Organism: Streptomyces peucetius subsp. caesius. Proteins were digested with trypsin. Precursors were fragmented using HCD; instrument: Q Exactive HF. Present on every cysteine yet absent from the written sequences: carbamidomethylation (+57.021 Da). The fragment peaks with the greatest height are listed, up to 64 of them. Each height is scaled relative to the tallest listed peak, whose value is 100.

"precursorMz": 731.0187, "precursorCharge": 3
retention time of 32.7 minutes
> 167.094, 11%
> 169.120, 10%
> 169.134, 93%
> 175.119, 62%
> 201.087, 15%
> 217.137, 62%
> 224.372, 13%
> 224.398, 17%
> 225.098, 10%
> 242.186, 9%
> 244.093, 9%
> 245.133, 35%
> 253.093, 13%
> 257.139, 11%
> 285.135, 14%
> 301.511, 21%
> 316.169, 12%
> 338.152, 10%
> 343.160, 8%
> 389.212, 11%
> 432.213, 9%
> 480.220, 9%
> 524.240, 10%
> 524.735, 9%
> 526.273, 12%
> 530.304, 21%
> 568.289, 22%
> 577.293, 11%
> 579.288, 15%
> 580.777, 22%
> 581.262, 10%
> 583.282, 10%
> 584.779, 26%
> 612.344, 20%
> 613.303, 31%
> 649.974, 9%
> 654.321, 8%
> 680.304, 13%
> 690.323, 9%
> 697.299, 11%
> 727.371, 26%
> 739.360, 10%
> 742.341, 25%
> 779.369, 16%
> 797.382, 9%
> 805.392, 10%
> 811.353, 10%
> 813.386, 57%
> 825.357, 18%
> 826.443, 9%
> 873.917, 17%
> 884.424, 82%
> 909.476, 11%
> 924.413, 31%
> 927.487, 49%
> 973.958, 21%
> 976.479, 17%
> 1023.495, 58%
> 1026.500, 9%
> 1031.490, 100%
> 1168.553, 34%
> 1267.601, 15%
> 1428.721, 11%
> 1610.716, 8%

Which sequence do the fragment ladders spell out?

Precursor m/z = 731.0187, charge = 3+, neutral mass = 2190.034 Da.

y fragments, read from the C-terminus, starting with one water and one proton (19.018):
y1 175.119: +156.101 = R
y3 389.212: +214.093 = possibly D + V (order not shown)
y4 526.273: +137.061 = H
y5 613.303: +87.030 = S
y6 742.341: +129.038 = E
y7 813.386: +71.045 = A
y8 884.424: +71.038 = A
y9 1031.490: +147.066 = F
y10 1168.553: +137.063 = H
Last y ion to MH+: 1022.49 = an unassigned stretch

The b series is read from the N-terminus and starts from a proton (1.007):
b2 245.133: +244.126 = possibly F + P, or L/I + M (order not shown)
b3 316.169: +71.036 = A
b 697.299: +381.130 = an unassigned stretch
b 825.357: +128.058 = Q
b 924.413: +99.056 = V
b 1023.495: +99.082 = V

So far the sequence reads [244.126]A[381.130]QVVHFAAESH[214.093]R, with masses in place of the unread parts.

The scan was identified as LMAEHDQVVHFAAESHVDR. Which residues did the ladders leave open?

- LM: calculated 244.125, observed 244.126
- EHD: calculated 381.128, observed 381.130
- VD: calculated 214.095, observed 214.093
Its calculated mass is 2190.028 Da, and the precursor gives 2190.034.

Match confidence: almost certain, 99%
Explained peaks: y1 at 175.119, int(AE) at 201.087, a2 at 217.137, int(SH) at 225.098, int(DQ) at 244.093, b2 at 245.133, int(HD) at 253.093, int(HF-CO) at 257.139, int(HF) at 285.135, b3 at 316.169, int(DQV) at 343.160, y3 at 389.212, int(HDQV) at 480.220, y4 at 526.273, b10^2+ at 580.777, y10^2+ at 584.779, y5 at 613.303, b11^2+ at 654.321, b6 at 697.299, y13-NH3^2+ at 739.360, y6 at 742.341, y14^2+ at 805.392, y7 at 813.386, b7 at 825.357, y15^2+ at 873.917, y8 at 884.424, b8 at 924.413, y17^2+ at 973.958, b9 at 1023.495, y9 at 1031.490, y10 at 1168.553, y11 at 1267.601